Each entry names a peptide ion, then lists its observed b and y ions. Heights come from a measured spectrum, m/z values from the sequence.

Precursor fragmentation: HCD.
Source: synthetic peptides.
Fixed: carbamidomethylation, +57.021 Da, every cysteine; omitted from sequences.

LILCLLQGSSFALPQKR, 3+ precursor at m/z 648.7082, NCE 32
175.119|17 <y1>
216.140|2 <y3²⁺>
227.175|100 <b2>
264.666|4 <y4²⁺>
303.214|3 <y2>
340.259|12 <b3>
430.261|2 <y7²⁺>
431.272|4 <y3>
473.777|3 <y8²⁺>
500.290|17 <b4>
517.293|3 <y9²⁺>
528.325|79 <y4>
545.804|18 <y10²⁺>
609.833|30 <y11²⁺>
613.374|9 <b5>
641.409|18 <y5>
666.375|48 <y12²⁺>
712.446|18 <y6>
722.917|47 <y13²⁺>
802.932|72 <y14²⁺>
859.475|96 <y15²⁺>
916.017|10 <y16²⁺>
946.547|11 <y8>
1033.579|9 <y9>
1085.602|8 <b10>
1090.600|33 <y10>
1218.659|21 <y11>
1331.743|8 <y12>

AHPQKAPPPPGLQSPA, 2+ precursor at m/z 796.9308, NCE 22
187.108|15 <y2>
209.103|17 <b2>
274.140|9 <y3>
402.198|2 <y4>
434.215|2 <b4>
562.310|3 <b5>
633.347|15 <b6>
660.365|18 <b13²⁺>
669.357|2 <y7>
692.883|100 <y14²⁺>
703.881|64 <b14²⁺>
730.399|2 <b7>
752.407|2 <b15²⁺>
761.412|2 <y15²⁺>
766.409|2 <y8>
827.452|2 <b8>
863.462|3 <y9>
960.515|22 <y10>
1031.552|2 <y11>
1319.722|6 <b13>
1384.758|14 <y14>
1406.754|5 <b14>

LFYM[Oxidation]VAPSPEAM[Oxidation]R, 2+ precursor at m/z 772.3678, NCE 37
175.119|15 <y1>
261.160|66 <b2>
393.191|6 <y3>
424.223|45 <b3>
571.258|17 <b4>
619.287|13 <y5>
706.319|5 <y6>
803.372|100 <y7>
874.409|49 <y8>
973.477|28 <y9>
1120.513|4 <y10>